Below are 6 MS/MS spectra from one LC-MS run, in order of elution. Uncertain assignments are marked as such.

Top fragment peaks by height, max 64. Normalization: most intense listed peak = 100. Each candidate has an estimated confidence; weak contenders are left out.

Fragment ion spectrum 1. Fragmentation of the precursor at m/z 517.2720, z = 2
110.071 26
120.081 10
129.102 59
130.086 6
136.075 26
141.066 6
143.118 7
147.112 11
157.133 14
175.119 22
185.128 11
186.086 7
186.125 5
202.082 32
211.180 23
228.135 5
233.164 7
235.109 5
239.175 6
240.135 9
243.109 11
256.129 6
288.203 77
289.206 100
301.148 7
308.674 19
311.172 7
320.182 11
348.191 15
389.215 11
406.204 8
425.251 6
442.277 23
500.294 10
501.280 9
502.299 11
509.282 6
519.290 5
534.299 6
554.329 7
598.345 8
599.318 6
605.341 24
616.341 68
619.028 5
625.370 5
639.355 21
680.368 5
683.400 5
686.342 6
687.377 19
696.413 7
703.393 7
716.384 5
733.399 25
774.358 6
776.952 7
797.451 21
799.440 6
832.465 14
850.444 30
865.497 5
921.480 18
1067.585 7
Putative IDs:
1) SNVQYPGLR - 90%
Calculated monoisotopic mass: 1032.5352 Da
What each peak is:
110.071 26 ?
120.081 10 ?
129.102 59 ?
130.086 6 ?
136.075 26 imm Y
141.066 6 ?
143.118 7 ?
147.112 11 ?
157.133 14 ?
175.119 22 y1
185.128 11 ?
186.086 7 ?
186.125 5 ?
202.082 32 b2
211.180 23 ?
228.135 5 ?
233.164 7 ?
235.109 5 ?
239.175 6 ?
240.135 9 ?
243.109 11 ?
256.129 6 ?
288.203 77 y2
289.206 100 ?
301.148 7 b3
308.674 19 ?
311.172 7 ?
320.182 11 ?
348.191 15 ?
389.215 11 ?
406.204 8 ?
425.251 6 y4-NH3
442.277 23 y4
500.294 10 ?
501.280 9 ?
502.299 11 ?
509.282 6 ?
519.290 5 ?
534.299 6 ?
554.329 7 ?
598.345 8 ?
599.318 6 ?
605.341 24 y5
616.341 68 ?
619.028 5 ?
625.370 5 ?
639.355 21 ?
680.368 5 ?
683.400 5 ?
686.342 6 ?
687.377 19 ?
696.413 7 ?
703.393 7 ?
716.384 5 ?
733.399 25 y6
774.358 6 ?
776.952 7 ?
797.451 21 ?
799.440 6 ?
832.465 14 y7
850.444 30 ?
865.497 5 ?
921.480 18 ?
1067.585 7 ?
Looks chimeric with: ANGLKSDLIHINQK, 3+, precursor 517.63. Ions: y1 147.112, b2 186.086, b3 243.109, y3 389.215, y4 502.299, y5 639.355, b7 686.342, y9 1067.585

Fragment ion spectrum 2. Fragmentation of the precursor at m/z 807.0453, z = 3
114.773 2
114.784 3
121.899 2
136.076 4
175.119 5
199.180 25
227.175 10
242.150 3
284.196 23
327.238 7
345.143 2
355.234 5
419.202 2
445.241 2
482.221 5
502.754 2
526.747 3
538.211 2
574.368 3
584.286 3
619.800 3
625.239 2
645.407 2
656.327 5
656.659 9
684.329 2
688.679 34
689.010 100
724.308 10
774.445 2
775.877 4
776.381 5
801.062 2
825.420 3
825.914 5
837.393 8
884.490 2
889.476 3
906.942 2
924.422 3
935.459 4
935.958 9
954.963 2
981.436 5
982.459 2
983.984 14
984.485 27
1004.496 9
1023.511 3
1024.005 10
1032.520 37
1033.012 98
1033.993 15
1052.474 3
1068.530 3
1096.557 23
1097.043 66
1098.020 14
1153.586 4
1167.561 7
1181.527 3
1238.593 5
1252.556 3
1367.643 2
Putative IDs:
1) RYCDSVISGAEAYDDEASKALR - 90%
Calculated monoisotopic mass: 2418.1122 Da
What each peak is:
114.773 2 ?
114.784 3 ?
121.899 2 ?
136.076 4 imm Y
175.119 5 y1
199.180 25 ?
227.175 10 ?
242.150 3 ?
284.196 23 ?
327.238 7 ?
345.143 2 ?
355.234 5 ?
419.202 2 b7^2
445.241 2 y8^2
482.221 5 b9-H2O^2
502.754 2 y9^2
526.747 3 b10^2
538.211 2 b4
574.368 3 y5
584.286 3 y10^2
619.800 3 y11^2
625.239 2 b5
645.407 2 y6
656.327 5 ?
656.659 9 ?
684.329 2 y12^2
688.679 34 ?
689.010 100 ?
724.308 10 b6
774.445 2 y7
775.877 4 ?
776.381 5 ?
801.062 2 ?
825.420 3 ?
825.914 5 ?
837.393 8 b7
884.490 2 ?
889.476 3 y8
906.942 2 ?
924.422 3 b8
935.459 4 ?
935.958 9 ?
954.963 2 ?
981.436 5 b9
982.459 2 ?
983.984 14 ?
984.485 27 ?
1004.496 9 y9
1023.511 3 ?
1024.005 10 ?
1032.520 37 ?
1033.012 98 ?
1033.993 15 ?
1052.474 3 b10
1068.530 3 ?
1096.557 23 ?
1097.043 66 ?
1098.020 14 ?
1153.586 4 ?
1167.561 7 y10
1181.527 3 b11
1238.593 5 y11
1252.556 3 b12
1367.643 2 y12

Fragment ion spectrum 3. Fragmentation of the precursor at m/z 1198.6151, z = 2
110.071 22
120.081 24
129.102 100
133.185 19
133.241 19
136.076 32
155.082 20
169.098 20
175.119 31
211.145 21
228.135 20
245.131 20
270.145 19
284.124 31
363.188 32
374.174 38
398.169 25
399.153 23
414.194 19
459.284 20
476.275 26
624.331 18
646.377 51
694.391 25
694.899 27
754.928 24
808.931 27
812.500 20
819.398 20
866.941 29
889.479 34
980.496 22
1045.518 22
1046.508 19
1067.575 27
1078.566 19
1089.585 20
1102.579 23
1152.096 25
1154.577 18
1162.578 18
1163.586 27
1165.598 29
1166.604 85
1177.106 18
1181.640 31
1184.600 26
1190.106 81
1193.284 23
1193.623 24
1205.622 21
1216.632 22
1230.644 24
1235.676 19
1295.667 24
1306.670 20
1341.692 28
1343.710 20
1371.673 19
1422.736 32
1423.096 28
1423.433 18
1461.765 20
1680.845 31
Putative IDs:
1) MLELTKSNEDYLEAIGLLSEK - 90%
Calculated monoisotopic mass: 2395.2192 Da
What each peak is:
110.071 22 ?
120.081 24 ?
129.102 100 y1-H2O
133.185 19 ?
133.241 19 ?
136.076 32 imm Y
155.082 20 ?
169.098 20 ?
175.119 31 ?
211.145 21 ?
228.135 20 ?
245.131 20 b2
270.145 19 ?
284.124 31 ?
363.188 32 y3
374.174 38 b3
398.169 25 ?
399.153 23 ?
414.194 19 ?
459.284 20 ?
476.275 26 y4
624.331 18 ?
646.377 51 y6
694.391 25 ?
694.899 27 ?
754.928 24 ?
808.931 27 ?
812.500 20 y8-H2O
819.398 20 b14^2
866.941 29 b15-H2O^2
889.479 34 ?
980.496 22 ?
1045.518 22 ?
1046.508 19 b9
1067.575 27 ?
1078.566 19 ?
1089.585 20 ?
1102.579 23 ?
1152.096 25 ?
1154.577 18 ?
1162.578 18 ?
1163.586 27 ?
1165.598 29 ?
1166.604 85 ?
1177.106 18 ?
1181.640 31 ?
1184.600 26 ?
1190.106 81 precursor-NH3^2
1193.284 23 ?
1193.623 24 ?
1205.622 21 ?
1216.632 22 ?
1230.644 24 ?
1235.676 19 y11
1295.667 24 ?
1306.670 20 ?
1341.692 28 ?
1343.710 20 ?
1371.673 19 ?
1422.736 32 ?
1423.096 28 ?
1423.433 18 ?
1461.765 20 y13-H2O
1680.845 31 y15

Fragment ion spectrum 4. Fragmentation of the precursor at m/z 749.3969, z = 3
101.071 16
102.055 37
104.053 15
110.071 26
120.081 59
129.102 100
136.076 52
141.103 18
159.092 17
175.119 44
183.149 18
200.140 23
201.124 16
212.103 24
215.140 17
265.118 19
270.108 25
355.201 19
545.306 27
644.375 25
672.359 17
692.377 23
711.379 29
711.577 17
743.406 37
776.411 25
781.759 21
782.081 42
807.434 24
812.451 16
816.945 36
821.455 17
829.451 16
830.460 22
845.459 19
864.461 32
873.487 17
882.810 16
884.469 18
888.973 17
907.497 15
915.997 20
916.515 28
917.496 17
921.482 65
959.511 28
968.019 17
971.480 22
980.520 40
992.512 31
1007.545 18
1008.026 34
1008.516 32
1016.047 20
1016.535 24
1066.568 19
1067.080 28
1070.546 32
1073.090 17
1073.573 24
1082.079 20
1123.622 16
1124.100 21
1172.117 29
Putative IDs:
1) [Gln->pyro-Glu]-QFPSADKTLVLAAGGYVIDAAR - 90%
Calculated monoisotopic mass: 2245.1743 Da
What each peak is:
101.071 16 imm Q
102.055 37 ?
104.053 15 ?
110.071 26 ?
120.081 59 imm F
129.102 100 ?
136.076 52 imm Y
141.103 18 ?
159.092 17 ?
175.119 44 y1
183.149 18 ?
200.140 23 ?
201.124 16 ?
212.103 24 ?
215.140 17 ?
265.118 19 ?
270.108 25 ?
355.201 19 ?
545.306 27 y5
644.375 25 y6
672.359 17 ?
692.377 23 ?
711.379 29 b15-H2O^2
711.577 17 ?
743.406 37 precursor-H2O^3
776.411 25 ?
781.759 21 ?
782.081 42 ?
807.434 24 y7
812.451 16 ?
816.945 36 ?
821.455 17 ?
829.451 16 ?
830.460 22 ?
845.459 19 ?
864.461 32 y8
873.487 17 ?
882.810 16 ?
884.469 18 ?
888.973 17 ?
907.497 15 ?
915.997 20 ?
916.515 28 ?
917.496 17 ?
921.482 65 y9
959.511 28 ?
968.019 17 ?
971.480 22 b9
980.520 40 ?
992.512 31 y10
1007.545 18 ?
1008.026 34 ?
1008.516 32 ?
1016.047 20 ?
1016.535 24 ?
1066.568 19 ?
1067.080 28 ?
1070.546 32 b10
1073.090 17 ?
1073.573 24 ?
1082.079 20 ?
1123.622 16 ?
1124.100 21 ?
1172.117 29 ?

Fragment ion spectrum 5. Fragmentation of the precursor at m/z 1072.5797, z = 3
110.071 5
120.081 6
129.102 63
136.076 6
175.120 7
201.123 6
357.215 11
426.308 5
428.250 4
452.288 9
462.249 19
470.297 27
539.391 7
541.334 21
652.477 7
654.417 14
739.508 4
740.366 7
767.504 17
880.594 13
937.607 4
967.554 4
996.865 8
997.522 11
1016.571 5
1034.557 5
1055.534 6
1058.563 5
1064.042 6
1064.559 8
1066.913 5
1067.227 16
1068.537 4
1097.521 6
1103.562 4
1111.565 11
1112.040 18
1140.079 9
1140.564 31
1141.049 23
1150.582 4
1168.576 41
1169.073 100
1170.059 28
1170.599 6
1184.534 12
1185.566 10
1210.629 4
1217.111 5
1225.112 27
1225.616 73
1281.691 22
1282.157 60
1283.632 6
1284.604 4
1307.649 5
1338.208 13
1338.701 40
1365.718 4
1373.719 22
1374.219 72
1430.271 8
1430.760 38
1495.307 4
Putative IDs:
1) DLKIALLLGGPGAEREVSLVSGNSVYDALCR - 90%
Calculated monoisotopic mass: 3214.7020 Da
What each peak is:
110.071 5 ?
120.081 6 ?
129.102 63 ?
136.076 6 imm Y
175.120 7 y1
201.123 6 a2
357.215 11 b3
426.308 5 internal LKIA
428.250 4 ?
452.288 9 b4-H2O
462.249 19 y4
470.297 27 b4
539.391 7 ?
541.334 21 b5
652.477 7 ?
654.417 14 b6
739.508 4 a7
740.366 7 ?
767.504 17 b7
880.594 13 b8
937.607 4 b9
967.554 4 ?
996.865 8 ?
997.522 11 ?
1016.571 5 ?
1034.557 5 ?
1055.534 6 ?
1058.563 5 ?
1064.042 6 ?
1064.559 8 ?
1066.913 5 precursor-NH3^3
1067.227 16 ?
1068.537 4 ?
1097.521 6 y10
1103.562 4 ?
1111.565 11 y21^2
1112.040 18 ?
1140.079 9 y22^2
1140.564 31 ?
1141.049 23 ?
1150.582 4 ?
1168.576 41 y23^2
1169.073 100 y23^2 iso1
1170.059 28 ?
1170.599 6 ?
1184.534 12 y11
1185.566 10 ?
1210.629 4 ?
1217.111 5 ?
1225.112 27 y24^2
1225.616 73 y24^2 iso1
1281.691 22 ?
1282.157 60 ?
1283.632 6 ?
1284.604 4 ?
1307.649 5 ?
1338.208 13 y26^2
1338.701 40 y26^2 iso1
1365.718 4 ?
1373.719 22 y27^2
1374.219 72 ?
1430.271 8 y28^2
1430.760 38 ?
1495.307 4 ?

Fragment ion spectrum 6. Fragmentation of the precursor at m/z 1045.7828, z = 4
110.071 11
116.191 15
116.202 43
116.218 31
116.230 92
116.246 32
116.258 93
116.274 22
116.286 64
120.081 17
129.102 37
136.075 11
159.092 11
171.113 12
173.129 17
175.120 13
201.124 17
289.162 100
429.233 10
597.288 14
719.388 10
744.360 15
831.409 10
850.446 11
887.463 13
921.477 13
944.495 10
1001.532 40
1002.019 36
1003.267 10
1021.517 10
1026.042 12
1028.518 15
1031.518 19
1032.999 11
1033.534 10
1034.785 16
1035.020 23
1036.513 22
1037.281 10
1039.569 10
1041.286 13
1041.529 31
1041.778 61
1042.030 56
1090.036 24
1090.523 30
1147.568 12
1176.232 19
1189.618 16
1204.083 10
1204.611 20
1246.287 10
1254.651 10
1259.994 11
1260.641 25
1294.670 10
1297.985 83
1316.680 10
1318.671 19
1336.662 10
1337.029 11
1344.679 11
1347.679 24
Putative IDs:
1) AREANVYRLAEVSSNIIDQCVAQGVPFGREYGGLLDNR - 60%
What each peak is:
110.071 11 ?
116.191 15 ?
116.202 43 ?
116.218 31 ?
116.230 92 ?
116.246 32 ?
116.258 93 ?
116.274 22 ?
116.286 64 ?
120.081 17 imm F
129.102 37 ?
136.075 11 imm Y
159.092 11 ?
171.113 12 ?
173.129 17 ?
175.120 13 y1
201.124 17 ?
289.162 100 y2
429.233 10 ?
597.288 14 ?
719.388 10 ?
744.360 15 ?
831.409 10 ?
850.446 11 ?
887.463 13 b16^2
921.477 13 ?
944.495 10 ?
1001.532 40 b18^2
1002.019 36 ?
1003.267 10 ?
1021.517 10 ?
1026.042 12 ?
1028.518 15 ?
1031.518 19 ?
1032.999 11 ?
1033.534 10 ?
1034.785 16 ?
1035.020 23 ?
1036.513 22 y9
1037.281 10 ?
1039.569 10 ?
1041.286 13 precursor-H2O^4
1041.529 31 precursor-NH3^4
1041.778 61 precursor-NH3^4 iso1
1042.030 56 precursor-NH3^4 iso2
1090.036 24 y20^2
1090.523 30 ?
1147.568 12 y21^2
1176.232 19 ?
1189.618 16 ?
1204.083 10 y22^2
1204.611 20 ?
1246.287 10 ?
1254.651 10 ?
1259.994 11 ?
1260.641 25 y23^2
1294.670 10 b24^2
1297.985 83 b36^3
1316.680 10 ?
1318.671 19 ?
1336.662 10 ?
1337.029 11 ?
1344.679 11 ?
1347.679 24 ?

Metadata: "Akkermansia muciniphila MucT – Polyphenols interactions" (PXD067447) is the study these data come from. Organism(s): Akkermansia muciniphila ATCC BAA-835. Conditions of this sample: strain: MucT (ATCC BAA-835); material: cells; medium: basal medium; treatment: vehicle control; time: 21 h. Digestion of the proteins employed trypsin. For these measurements the instrument was Orbitrap Exploris 480 and fragmentation was done by HCD.